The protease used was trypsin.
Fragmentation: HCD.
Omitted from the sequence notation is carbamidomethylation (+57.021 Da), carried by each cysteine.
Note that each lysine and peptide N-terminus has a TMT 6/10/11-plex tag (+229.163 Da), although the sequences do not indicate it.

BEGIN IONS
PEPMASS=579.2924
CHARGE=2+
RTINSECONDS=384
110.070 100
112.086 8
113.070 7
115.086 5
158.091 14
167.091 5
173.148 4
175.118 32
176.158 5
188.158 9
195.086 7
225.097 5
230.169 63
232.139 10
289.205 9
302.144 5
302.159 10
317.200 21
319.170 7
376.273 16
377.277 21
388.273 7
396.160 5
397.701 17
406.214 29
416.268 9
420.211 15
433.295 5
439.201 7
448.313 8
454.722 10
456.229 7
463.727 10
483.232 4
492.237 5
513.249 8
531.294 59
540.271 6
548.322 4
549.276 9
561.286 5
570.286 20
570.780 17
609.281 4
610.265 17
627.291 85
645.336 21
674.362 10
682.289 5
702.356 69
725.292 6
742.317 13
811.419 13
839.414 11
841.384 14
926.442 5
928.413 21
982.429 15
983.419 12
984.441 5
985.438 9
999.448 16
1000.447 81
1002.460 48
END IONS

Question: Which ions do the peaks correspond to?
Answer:
175.118	y1 +R
232.139	y2 +G
319.170	y3 +S
456.229	y4 +H
513.249	y5 +G
627.291	y6 +N
742.317	y7 +D
841.384	y8 +V
317.200	b1 +S
416.268	b2 +V
531.294	b3 +D
645.336	b4 +N
702.356	b5 +G
839.414	b6 +H
420.211	b6 2+
926.442	b7 +S
463.727	b7 2+
492.237	b8 2+ +G
158.091	y1-NH3
302.144	y3-NH3
439.201	y4-NH3
609.281	y6-H2O
610.265	y6-NH3
725.292	y7-NH3
454.722	b7-H2O 2+
483.232	b8-H2O 2+
289.205	a1
388.273	a2
674.362	a5
811.419	a6
570.286	p-H2O 2+
570.780	p-NH3 2+
167.091	internal-GH-CO
195.086	internal-GH
225.097	internal-HS
396.160	internal-NGHS
110.070	immonium H
112.086	immonium R-NH3
230.169	intact tag

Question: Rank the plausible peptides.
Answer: SVDNGHSGR [secure]

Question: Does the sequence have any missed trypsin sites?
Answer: No, none.